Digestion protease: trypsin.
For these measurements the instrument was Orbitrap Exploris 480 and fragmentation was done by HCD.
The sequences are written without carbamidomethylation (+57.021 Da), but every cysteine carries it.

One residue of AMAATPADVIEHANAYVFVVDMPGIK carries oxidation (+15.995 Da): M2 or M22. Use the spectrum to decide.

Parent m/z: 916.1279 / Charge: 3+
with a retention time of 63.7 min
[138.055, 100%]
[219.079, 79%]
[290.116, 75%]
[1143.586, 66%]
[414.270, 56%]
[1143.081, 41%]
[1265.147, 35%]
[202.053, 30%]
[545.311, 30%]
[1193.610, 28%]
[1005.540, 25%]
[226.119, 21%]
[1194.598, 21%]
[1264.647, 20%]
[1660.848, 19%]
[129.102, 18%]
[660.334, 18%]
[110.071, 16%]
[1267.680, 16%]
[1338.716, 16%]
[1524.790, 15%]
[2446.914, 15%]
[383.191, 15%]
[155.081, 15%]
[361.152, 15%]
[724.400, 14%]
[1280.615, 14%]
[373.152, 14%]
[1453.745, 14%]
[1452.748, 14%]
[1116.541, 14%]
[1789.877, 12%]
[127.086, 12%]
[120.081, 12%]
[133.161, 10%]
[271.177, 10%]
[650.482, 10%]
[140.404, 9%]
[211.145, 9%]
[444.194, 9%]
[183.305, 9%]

For b2 at 219.079, b3 at 290.116 and y21(2+) at 1143.081, M2 gives a match and placement on M22 gives none. Assigned site M2: AM[+15.9949]AATPADVIEHANAYVFVVDMPGIK.

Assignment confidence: 0.99
Assignments:
Imm-H 110.071
Imm-F 120.081
y1-H2O 129.102
b2-CH4SO 155.081
b2 219.079
b3-CH4SO 226.119
b3 290.116
b4 361.152
internal PADV 383.191
y4 414.270
b5-H2O 444.194
y5 545.311
y6 660.334
y9 1005.540
y21(2+) 1143.081
y21(2+) M+1 1143.586
y22(2+) 1193.610
y24(2+) 1264.647
y24(2+) M+1 1265.147
y11 1267.680
y12 1338.716
y13 1452.748
y13 M+1 1453.745
y15 1660.848
y16 1789.877